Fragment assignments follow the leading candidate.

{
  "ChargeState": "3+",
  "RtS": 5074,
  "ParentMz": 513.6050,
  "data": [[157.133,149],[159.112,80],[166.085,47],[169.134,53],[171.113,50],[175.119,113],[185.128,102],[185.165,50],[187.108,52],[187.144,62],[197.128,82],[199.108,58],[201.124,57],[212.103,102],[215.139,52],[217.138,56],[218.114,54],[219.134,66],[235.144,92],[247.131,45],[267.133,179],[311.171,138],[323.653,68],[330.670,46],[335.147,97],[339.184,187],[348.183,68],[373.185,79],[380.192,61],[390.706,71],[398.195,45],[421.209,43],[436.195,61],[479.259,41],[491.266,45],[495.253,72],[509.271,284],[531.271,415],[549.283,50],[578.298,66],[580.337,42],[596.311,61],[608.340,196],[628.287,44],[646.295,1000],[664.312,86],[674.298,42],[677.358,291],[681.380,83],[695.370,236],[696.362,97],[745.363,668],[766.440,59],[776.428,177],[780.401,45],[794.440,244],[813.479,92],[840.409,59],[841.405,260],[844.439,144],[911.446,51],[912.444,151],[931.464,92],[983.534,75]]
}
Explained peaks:
- 175.119: y1
- 335.147: y2
- 436.195: y3
- 549.283: y4
- 646.295: y5
- 323.653: y5++
- 745.363: y6
- 373.185: y6++
- 844.439: y7
- 931.464: y8
- 197.128: b2
- 509.271: b5
- 608.340: b6
- 695.370: b7
- 794.440: b8
- 531.271: y4-H2O
- 628.287: y5-H2O
- 677.358: b7-H2O
- 776.428: b8-H2O
- 169.134: a2
- 766.440: a8
- 159.112: int. VS-CO
- 171.113: int. PT-CO
- 187.108: int. VS
- 187.144: int. LT-CO
- 199.108: int. PT
- 212.103: int. PN
- 215.139: int. LT
- 311.171: int. PNV
Sequence: VPTPNVSVVD(-h2o)LTC(cam)R
ID confidence: favoured, 65%
Competing matches: VPTPNVSVVDLT(-h2o)C(cam)R [outside chance, 20%]
Positional isomers that this scan does not fully resolve.

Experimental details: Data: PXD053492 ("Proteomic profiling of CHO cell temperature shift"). This sample is of Cricetulus griseus origin. Recorded for this sample: strain: CHO-K1 (monoclonal antibody producing); material: cells; medium: SFM-II; treatment: temperature shift to 31 °C. Protease: trypsin. Instrument: Orbitrap Eclipse (fragmentation by HCD).